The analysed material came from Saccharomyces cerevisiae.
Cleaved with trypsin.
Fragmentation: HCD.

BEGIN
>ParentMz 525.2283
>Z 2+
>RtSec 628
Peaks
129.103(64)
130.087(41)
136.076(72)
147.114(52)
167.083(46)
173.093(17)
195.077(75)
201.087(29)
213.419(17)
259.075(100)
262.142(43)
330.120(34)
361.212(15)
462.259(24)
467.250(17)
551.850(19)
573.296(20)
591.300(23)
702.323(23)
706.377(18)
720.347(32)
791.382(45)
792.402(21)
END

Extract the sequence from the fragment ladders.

The precursor ion (m/z 525.2283, charge 2+) has a neutral mass of 1048.442 Da.

y ladder (C-terminus first), start = water + proton (19.018):
y1 147.114: +128.096 = K
y2 262.142: +115.028 = D
y3 361.212: +99.070 = V
y4 462.259: +101.047 = T
y5 591.300: +129.041 = E
y6 720.347: +129.047 = E
y7 791.382: +71.035 = A
MH+ minus the last y ion: 258.07 = tentatively E + E

Partial sequence: <gap 258.07>AEETVDK.

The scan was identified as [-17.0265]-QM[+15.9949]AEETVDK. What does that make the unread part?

258.07 Da is [-17.0265]-QM[+15.9949], whose residues add up to 258.067.
Calculated mass 1048.438 Da; observed 1048.442 Da.

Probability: 0.99
Peak assignments: b2 = 259.075, b2-CH4SO = 195.077, y1-H2O = 129.103, y1 = 147.114, y7 = 791.382, y2 = 262.142, y1-NH3 = 130.087, y6 = 720.347, AE internal = 201.087, y4 = 462.259, y5 = 591.300, y5-H2O = 573.296, AE-CO internal = 173.093, y3 = 361.212